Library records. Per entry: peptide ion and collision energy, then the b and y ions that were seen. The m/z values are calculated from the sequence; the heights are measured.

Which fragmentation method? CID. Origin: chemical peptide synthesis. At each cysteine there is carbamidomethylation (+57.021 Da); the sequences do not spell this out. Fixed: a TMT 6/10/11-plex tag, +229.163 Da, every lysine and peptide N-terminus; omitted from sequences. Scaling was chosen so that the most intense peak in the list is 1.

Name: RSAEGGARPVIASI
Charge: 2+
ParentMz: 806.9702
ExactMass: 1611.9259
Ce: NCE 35
mass: [386.271,473.303,507.786,544.340,599.376,605.846,662.388,673.383,697.907,730.405,741.423,755.477,787.426,826.515,858.463,883.536,940.557,1014.564,1069.600,1140.637,1210.685,1227.669]
height: [0.070,0.028,0.113,0.070,0.056,0.042,0.099,0.366,0.211,0.028,1.000,0.028,0.042,0.014,0.042,0.028,0.521,0.085,0.028,0.085,0.028,0.253]
label: ["b1+","b2+","b8++","b3+","y6+","b10++","b11++","b4+","b12++","b5+","b13++","y7+","b6+","y8+","b7+","y9+","y10+","b8+","y11+","y12+","b10+","y13+"]

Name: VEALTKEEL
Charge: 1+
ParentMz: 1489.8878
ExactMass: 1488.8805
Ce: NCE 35
mass: [458.281,529.318,642.402,743.450,747.445,848.493,961.577,1032.614,1100.708,1161.656,1229.751,1358.793]
height: [0.050,0.080,0.140,0.080,0.140,0.200,0.120,0.290,0.460,0.270,0.840,1.000]
label: ["b2+","b3+","b4+","b5+","y4+","y5+","y6+","y7+","b6+","y8+","b7+","b8+"]

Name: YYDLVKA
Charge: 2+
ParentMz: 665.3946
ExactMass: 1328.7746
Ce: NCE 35
mass: [330.236,393.234,447.313,546.381,556.297,620.871,659.465,671.324,774.492,784.408,883.476,937.556]
height: [0.010,0.350,0.380,0.210,0.230,1.000,0.970,1.000,0.240,0.210,0.270,0.470]
label: ["y4++","b1+","y2+","y3+","b2+","b6++","y4+","b3+","y5+","b4+","b5+","y6+"]

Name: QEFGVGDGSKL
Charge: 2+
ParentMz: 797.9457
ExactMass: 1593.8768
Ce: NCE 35
mass: [358.229,487.271,489.360,576.392,633.413,634.340,691.361,732.398,748.440,790.430,805.462,847.451,904.530,961.552,962.478,1019.500,1106.532,1108.620,1237.663]
height: [0.130,0.250,0.050,0.030,1.000,0.370,0.180,0.280,0.070,0.160,0.180,0.050,0.060,0.240,0.960,0.020,0.040,0.230,0.120]
label: ["b1+","b2+","y2+","y3+","y4+","b3+","b4+","b10++","y5+","b5+","y6+","b6+","y7+","y8+","b7+","b8+","b9+","y9+","y10+"]

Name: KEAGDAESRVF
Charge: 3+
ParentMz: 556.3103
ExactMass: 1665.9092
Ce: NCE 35
mass: [166.086,294.218,358.739,394.258,422.768,480.282,508.288,515.800,540.751,580.322,623.838,637.330,708.367,751.422,823.394,880.416,951.453,1080.496]
height: [0.010,0.030,0.180,0.060,0.050,1.000,0.470,0.170,0.030,0.690,0.060,0.020,0.300,0.020,0.010,0.040,0.060,0.020]
label: ["y1+","b1++","b2++","b3++","b4++","b5++","y4+","b6++","y10++","b7++","b8++","y5+","y6+","b10++","y7+","y8+","y9+","y10+"]

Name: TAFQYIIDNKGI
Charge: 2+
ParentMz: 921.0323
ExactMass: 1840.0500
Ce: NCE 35
mass: [331.218,402.255,546.381,549.323,660.424,677.382,720.408,755.927,775.451,826.974,840.445,855.485,888.535,953.529,1001.619,1066.613,1164.683,1181.640,1292.741,1295.683,1439.810,1510.847]
height: [0.091,0.151,0.091,0.182,1.000,0.394,0.061,0.061,0.394,0.364,0.758,0.636,0.788,0.394,0.303,0.242,0.303,0.879,0.121,0.061,0.151,0.121]
label: ["b1+","b2+","y3+","b3+","y4+","b4+","y10++","y11++","y5+","b10++","b5+","b11++","y6+","b6+","y7+","b7+","y8+","b8+","y9+","b9+","y10+","y11+"]

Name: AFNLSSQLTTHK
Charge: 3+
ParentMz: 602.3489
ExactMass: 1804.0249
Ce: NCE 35
mass: [257.171,301.207,307.695,358.219,376.276,414.761,448.276,513.335,522.306,562.319,565.822,614.382,622.364,675.403,679.385,715.430,752.920,762.435,828.514,849.467,977.525,1090.609]
height: [0.210,0.030,0.090,0.140,1.000,0.180,0.050,0.550,0.070,0.180,0.150,0.380,0.020,0.150,0.040,0.440,0.120,0.200,0.090,0.100,0.050,0.030]
label: ["y2++","b1+","y3++","y4++","y1+","y5++","b2+","y2+","y7++","b3+","y8++","y3+","y9++","b4+","y10++","y4+","y11++","b5+","y5+","b6+","b7+","b8+"]

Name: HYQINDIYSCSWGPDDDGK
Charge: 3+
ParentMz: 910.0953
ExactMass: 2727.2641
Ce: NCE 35
mass: [367.229,376.276,433.297,438.219,443.243,466.730,500.756,530.292,548.324,557.298,559.769,603.285,638.830,658.351,663.351,682.346,683.301,726.817,762.361,771.435,778.378,805.877,808.348,864.890,875.431,885.478,898.917,927.428,932.452,975.954,979.425,1000.505,1033.467,1035.967,1090.981,1099.997,1113.589,1118.532,1148.494,1177.005,1205.564,1276.652,1363.684,1365.594,1452.626,1523.715,1610.747,1796.826,1853.848]
height: [0.025,0.375,0.200,0.050,0.025,0.075,0.225,0.075,0.125,0.200,0.100,0.075,0.225,0.325,0.150,0.150,0.100,0.100,0.125,0.100,0.100,0.150,0.175,0.125,0.975,0.300,0.025,0.175,1.000,0.050,0.050,0.125,0.100,0.100,0.125,0.050,0.275,0.175,0.150,0.050,0.100,0.175,0.050,0.050,0.050,0.025,0.050,0.025,0.025]
label: ["b1+","y1+","y2+","y6++","b5++","y7++","b6++","b2+","y3+","b7++","y8++","y9++","b8++","b3+","y4+","b9++","y10++","y11++","b10++","b4+","y5+","b11++","y12++","y13++","y6+","b5+","b12++","b13++","y7+","b14++","y15++","b6+","b15++","y16++","b16++","y17++","b7+","y8+","b17++","b18++","y9+","b8+","b9+","y10+","y11+","b10+","b11+","b12+","b13+"]

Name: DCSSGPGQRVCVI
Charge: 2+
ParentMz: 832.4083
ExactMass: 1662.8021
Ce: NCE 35
mass: [345.197,391.201,493.266,505.228,587.777,592.260,637.311,646.370,660.313,679.292,717.327,736.313,766.861,774.429,890.388,928.503,985.525,1018.446,1072.557,1159.589,1174.547,1273.616,1319.620,1433.646]
height: [0.650,0.030,0.010,0.240,0.470,0.260,0.240,0.170,0.010,0.500,0.870,0.760,0.530,0.100,0.220,0.430,0.520,0.360,0.370,0.330,0.050,0.050,1.000,0.010]
label: ["b1+","y3+","y9++","b2+","b9++","b3+","b10++","y5+","y12++","b4+","b11++","b5+","b12++","y6+","b7+","y8+","y9+","b8+","y10+","y11+","b9+","b10+","y12+","b11+"]

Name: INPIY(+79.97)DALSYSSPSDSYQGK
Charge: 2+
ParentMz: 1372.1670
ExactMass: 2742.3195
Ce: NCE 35
mass: [433.297,457.297,554.350,561.356,667.434,724.419,811.451,824.407,910.464,917.439,926.478,1013.510,1025.491,1038.954,1095.496,1096.528,1110.563,1144.022,1197.595,1209.612,1284.627,1296.644,1447.690,1459.707,1534.722,1546.739,1633.771,1647.806,1718.844,1817.856,1833.870,1932.883]
height: [0.080,0.260,0.030,0.110,0.140,0.050,0.960,0.030,0.110,0.060,0.120,0.210,0.920,0.080,0.130,0.400,1.000,0.080,0.600,0.820,0.640,0.300,0.390,0.110,0.690,0.060,0.060,0.140,0.740,0.010,0.100,0.370]
label: ["y2+","b2+","b3+","y3+","b4+","y4+","y5+","y13++","b5+","y15++","y6+","y7+","b6+","y16++","y17++","b7+","y8+","y18++","y9+","b8+","y10+","b9+","y11+","b10+","y12+","b11+","b12+","y13+","y14+","b14+","y15+","b15+"]

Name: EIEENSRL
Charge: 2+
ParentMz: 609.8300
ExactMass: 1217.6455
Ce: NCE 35
mass: [359.213,375.235,472.297,489.278,544.283,618.321,730.382,747.363,844.425,860.447,931.457]
height: [0.290,0.030,0.280,0.410,1.000,0.310,0.530,0.220,0.240,0.310,0.160]
label: ["b1+","y3+","b2+","y4+","b7++","y5+","b4+","y6+","b5+","y7+","b6+"]